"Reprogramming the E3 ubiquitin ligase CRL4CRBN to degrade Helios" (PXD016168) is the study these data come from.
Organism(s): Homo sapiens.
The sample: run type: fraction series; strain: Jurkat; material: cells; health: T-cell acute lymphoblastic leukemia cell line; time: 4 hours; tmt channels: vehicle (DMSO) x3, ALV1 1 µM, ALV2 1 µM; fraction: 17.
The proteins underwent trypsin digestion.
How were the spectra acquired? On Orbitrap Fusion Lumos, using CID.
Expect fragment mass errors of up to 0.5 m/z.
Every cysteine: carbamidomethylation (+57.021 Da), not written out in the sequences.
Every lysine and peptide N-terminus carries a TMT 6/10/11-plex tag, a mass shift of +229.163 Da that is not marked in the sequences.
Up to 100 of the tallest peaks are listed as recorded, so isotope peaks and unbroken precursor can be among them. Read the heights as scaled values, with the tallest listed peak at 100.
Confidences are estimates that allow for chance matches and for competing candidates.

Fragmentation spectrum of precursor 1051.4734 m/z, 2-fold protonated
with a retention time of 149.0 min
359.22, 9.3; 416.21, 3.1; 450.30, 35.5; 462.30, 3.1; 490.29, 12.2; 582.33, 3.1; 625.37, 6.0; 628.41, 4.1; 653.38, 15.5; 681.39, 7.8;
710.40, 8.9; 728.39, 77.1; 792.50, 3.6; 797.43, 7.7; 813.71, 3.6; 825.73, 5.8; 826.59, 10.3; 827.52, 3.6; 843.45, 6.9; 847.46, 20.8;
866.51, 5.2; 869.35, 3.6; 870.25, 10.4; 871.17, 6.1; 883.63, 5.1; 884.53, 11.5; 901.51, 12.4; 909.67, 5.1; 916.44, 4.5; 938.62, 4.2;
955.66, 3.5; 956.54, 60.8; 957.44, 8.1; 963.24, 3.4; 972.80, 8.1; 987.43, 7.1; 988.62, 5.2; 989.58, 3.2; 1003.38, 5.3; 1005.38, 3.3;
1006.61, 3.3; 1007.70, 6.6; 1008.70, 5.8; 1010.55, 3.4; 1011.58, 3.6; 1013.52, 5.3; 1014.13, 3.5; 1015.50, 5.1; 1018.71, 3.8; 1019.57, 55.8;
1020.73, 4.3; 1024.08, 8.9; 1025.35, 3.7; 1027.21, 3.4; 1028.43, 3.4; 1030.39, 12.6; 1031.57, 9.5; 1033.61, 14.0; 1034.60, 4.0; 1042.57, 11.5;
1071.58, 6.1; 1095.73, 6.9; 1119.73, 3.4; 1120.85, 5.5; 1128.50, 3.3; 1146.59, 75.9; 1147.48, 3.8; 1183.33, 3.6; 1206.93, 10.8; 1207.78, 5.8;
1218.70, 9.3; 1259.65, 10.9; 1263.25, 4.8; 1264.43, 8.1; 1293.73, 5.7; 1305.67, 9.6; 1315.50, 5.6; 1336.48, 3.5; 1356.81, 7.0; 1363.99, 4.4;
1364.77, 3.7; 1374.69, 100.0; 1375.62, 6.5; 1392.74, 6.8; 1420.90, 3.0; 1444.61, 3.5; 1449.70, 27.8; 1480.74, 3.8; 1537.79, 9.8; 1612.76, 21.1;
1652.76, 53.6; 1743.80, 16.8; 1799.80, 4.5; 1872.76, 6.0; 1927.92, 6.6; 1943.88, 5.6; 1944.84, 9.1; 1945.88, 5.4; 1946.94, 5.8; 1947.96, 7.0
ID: EMYGSSFDLDYDFQR
Chance of being right: 0.99
Modifications: only the fixed ones
Calculated mass: 2100.9302 Da
Precursor error: +1.0 ppm
Explained intensity: 61%
Bonds covered: 14 of 14
Species: Homo sapiens
Neutral mass: 2100.932 Da
Peptide ends: one end was not made by the enzyme
Order taken from the database: none
What each peak is:
y3 +FQR: 450.30
y5 +YD: 728.39
y6 +D: 843.45
y7 +L: 956.54
y8 +D: 1071.58
y9 +F: 1218.70
y10 +S: 1305.67
y11 +S: 1392.74
y12 +G: 1449.70
y13 +Y: 1612.76
y14 +M: 1743.80
b1 +E: 359.22
b2 +M: 490.29
b3 +Y: 653.38
b4 +G: 710.40
b5 +S: 797.43
b6 +S: 884.53
b7 +F: 1031.57
b8 +D: 1146.59
b9 +L: 1259.65
b10 +D: 1374.69
b11 +Y: 1537.79
b12 +D: 1652.76
b13 +F: 1799.80
b14 +Q: 1927.92
b6-H2O: 866.51
b7-H2O: 1013.52
b8-H2O: 1128.50
b10-H2O: 1356.81
a2: 462.30
a3: 625.37
p-H2O^2: 1042.57
y7 iso1: 957.44
b8 iso1: 1147.48